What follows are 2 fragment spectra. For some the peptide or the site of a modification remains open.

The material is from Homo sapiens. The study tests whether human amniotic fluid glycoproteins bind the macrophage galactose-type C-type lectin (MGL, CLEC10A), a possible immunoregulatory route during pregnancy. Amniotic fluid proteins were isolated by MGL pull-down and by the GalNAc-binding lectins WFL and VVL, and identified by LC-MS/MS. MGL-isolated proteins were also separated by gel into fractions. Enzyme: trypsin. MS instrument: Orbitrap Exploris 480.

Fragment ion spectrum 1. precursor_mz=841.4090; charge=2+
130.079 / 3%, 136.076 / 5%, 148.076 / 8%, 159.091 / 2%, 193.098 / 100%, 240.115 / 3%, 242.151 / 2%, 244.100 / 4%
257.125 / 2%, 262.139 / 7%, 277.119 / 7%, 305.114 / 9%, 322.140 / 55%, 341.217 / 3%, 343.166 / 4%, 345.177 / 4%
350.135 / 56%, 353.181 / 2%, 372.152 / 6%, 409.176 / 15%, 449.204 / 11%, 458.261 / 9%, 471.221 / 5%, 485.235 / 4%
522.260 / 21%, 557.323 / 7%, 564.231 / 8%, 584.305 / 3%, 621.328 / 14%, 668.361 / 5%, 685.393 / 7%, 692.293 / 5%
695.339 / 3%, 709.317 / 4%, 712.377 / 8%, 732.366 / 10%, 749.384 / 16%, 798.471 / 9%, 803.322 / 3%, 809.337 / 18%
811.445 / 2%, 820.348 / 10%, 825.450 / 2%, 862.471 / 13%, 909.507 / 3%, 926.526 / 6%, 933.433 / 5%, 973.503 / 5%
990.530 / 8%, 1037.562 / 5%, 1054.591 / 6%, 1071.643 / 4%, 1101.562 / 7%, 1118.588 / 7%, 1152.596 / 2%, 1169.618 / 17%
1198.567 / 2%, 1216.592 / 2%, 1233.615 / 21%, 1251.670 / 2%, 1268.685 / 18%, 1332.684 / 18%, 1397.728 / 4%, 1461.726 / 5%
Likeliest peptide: (+57.02)-YEVDQQIQVLM(+15.99)DK, probability 0.80; something else, probability 0.20
Measured neutral mass: 1680.803 Da
Interpreted peaks: 193.098: a1 | 350.135: b2 | 322.140: a2 | 1233.615: y10 | 522.260: y4 | 1332.684: y11 | 1268.685: y11-CH4SO | 1169.618: y10-CH4SO | 749.384: y6 | 409.176: y3 | 621.328: y5 | 862.471: y7 | 449.204: b3 | 820.348: b6 | 732.366: y6-NH3 | 798.471: y7-CH4SO | 458.261: y4-CH4SO | 990.530: y8 | 564.231: b4 | 262.139: y2 | 685.393: y6-CH4SO | 1118.588: y9 | 1101.562: y9-NH3 | 926.526: y8-CH4SO | 372.152: int DQQ | 1054.591: y9-CH4SO | 933.433: b7 | 692.293: b5 | 1461.726: y12 | 136.076: immonium Y | 471.221: int VDQQ | 973.503: y8-NH3 | 345.177: y3-CH4SO | 1397.728: y12-CH4SO | 485.235: int DQQI | 341.217: int IQV | 803.322: b6-NH3 | 1216.592: y10-NH3 | 242.151: int QI | 257.125: int QQ

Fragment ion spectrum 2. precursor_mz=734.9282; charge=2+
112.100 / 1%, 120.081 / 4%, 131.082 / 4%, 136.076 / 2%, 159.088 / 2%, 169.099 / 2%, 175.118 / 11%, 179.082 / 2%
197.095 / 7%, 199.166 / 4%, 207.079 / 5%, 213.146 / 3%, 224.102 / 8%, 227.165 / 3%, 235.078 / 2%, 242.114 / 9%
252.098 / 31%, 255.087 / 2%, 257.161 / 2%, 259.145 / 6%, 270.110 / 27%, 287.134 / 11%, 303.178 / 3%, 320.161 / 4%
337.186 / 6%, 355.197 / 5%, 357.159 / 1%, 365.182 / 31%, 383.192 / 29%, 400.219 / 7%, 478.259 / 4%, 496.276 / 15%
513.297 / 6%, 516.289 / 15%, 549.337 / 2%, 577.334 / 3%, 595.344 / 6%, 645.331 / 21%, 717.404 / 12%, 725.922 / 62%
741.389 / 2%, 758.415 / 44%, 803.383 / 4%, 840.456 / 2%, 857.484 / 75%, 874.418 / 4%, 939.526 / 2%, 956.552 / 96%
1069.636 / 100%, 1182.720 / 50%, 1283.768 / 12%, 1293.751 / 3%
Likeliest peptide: (+57.02)-QTIIVVLENVQR, probability 0.60; something else, probability 0.40
Measured neutral mass: 1467.842 Da
Interpreted peaks: 1069.636: y9 | 956.552: y8 | 857.484: y7 | 725.922: prec-H2O^2 | 1182.720: y10 | 758.415: y6 | 383.192: b3-NH3 | 270.110: b2-NH3 | 645.331: y5 | 496.276: b4-NH3 | 516.289: y4 | 1283.768: y11 | 287.134: b2 | 175.118: y1 | 400.219: b3 | 595.344: b5-NH3 | 303.178: y2 | 741.389: y6-NH3 | 840.456: y7-NH3 | 939.526: y8-NH3